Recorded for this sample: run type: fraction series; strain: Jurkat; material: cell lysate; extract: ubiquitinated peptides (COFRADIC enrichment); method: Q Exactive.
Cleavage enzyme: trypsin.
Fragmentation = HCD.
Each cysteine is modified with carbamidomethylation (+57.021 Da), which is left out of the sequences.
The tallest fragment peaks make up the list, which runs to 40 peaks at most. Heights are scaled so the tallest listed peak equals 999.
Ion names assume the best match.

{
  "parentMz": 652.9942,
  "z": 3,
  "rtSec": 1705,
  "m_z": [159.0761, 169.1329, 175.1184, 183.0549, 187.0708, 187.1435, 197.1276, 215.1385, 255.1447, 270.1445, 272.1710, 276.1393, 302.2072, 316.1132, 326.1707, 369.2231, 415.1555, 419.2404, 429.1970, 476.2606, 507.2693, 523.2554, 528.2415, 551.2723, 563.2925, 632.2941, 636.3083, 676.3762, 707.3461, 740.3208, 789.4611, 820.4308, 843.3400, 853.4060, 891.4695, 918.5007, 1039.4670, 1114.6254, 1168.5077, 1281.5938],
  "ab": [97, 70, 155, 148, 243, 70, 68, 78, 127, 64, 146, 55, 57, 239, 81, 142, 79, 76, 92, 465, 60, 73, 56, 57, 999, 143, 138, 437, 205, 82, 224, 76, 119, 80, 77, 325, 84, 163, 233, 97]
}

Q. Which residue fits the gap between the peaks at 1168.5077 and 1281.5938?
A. The gap amounts to 113.0861; the matching residue is leucine or isoleucine (L/I) at residue mass 113.0841.

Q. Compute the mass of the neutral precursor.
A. 1955.961 Da = 3 × (m/z − 1.00728).

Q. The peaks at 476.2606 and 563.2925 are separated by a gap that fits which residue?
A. The difference is 87.0319, which corresponds to serine (S), residue mass 87.0320.

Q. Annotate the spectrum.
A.
- 159.0761: a2
- 169.1329: internal-PV-CO
- 175.1184: y1
- 187.0708: b2
- 197.1276: internal-PV
- 255.1447: y2-NH3
- 272.1710: y2
- 316.1132: b3
- 326.1707: internal-PVQ[Deamidated]
- 419.2404: y3
- 429.1970: b4
- 476.2606: y4
- 563.2925: y5
- 676.3762: y6
- 789.4611: y7
- 843.3400: b9
- 918.5007: y8
- 1039.4670: b11
- 1114.6254: y10
- 1168.5077: b12
- 1281.5938: b13

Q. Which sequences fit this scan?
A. GEELGGGQDPVQ[Deamidated]LLSGFPR (prob. 99%)

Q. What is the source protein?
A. UBX domain-containing protein 1 (UBXN1, Q04323), residues 248 to 266.